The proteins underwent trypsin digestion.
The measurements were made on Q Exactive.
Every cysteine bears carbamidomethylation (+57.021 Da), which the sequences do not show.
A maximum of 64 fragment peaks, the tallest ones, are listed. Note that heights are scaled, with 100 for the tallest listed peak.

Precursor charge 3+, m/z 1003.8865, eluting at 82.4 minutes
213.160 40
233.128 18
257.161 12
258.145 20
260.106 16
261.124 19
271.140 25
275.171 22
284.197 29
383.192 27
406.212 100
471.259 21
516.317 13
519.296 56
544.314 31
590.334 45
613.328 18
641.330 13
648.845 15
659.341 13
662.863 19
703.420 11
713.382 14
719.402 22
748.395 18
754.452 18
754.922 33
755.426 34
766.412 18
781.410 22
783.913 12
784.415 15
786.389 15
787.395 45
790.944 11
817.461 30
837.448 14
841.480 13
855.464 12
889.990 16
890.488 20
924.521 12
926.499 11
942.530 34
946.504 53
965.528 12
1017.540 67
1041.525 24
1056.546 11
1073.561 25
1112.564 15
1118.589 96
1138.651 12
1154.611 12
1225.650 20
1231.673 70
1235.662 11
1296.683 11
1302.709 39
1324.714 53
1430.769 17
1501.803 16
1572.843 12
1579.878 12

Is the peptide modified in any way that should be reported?
The answer is no.

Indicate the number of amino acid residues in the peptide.
29 residues in total.

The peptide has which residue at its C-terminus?
Lysine [K].

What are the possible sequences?
VIAPYPLSTPVADIAAQALTAENIAIMQK
Confidence: confident, 99%

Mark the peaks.
213.160 [b2], 233.128 [int(PY-28)], 257.161 [y2-18], 258.145 [y2-17], 260.106 [int(MQ)], 261.124 [int(PY)], 271.140 [int(AAQ)], 275.171 [y2], 284.197 [b3], 383.192 [int(PVAD)], 406.212 [y3], 471.259 [int(PYPL)], 516.317 [a5], 519.296 [y4], 544.314 [b5], 590.334 [y5], 659.341 [int(PYPLST)], 703.420 [y6], 754.452 [b7], 817.461 [y7], 841.480 [b8], 924.521 [b9-18], 942.530 [b9], 946.504 [y8], 1017.540 [y9], 1118.589 [y10], 1138.651 [b11], 1231.673 [y11], 1302.709 [y12], 1324.714 [b13], 1430.769 [y13], 1501.803 [y14], 1572.843 [y15], 1579.878 [b16]

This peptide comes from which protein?
Putative histidine biosynthesis bifunctional protein HisCD (hisCD, Q7N6I1), residues 680 to 708.

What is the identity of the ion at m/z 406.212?
Identity of m/z 406.212: y3 - the last 3 residues (MQK), charge 1+.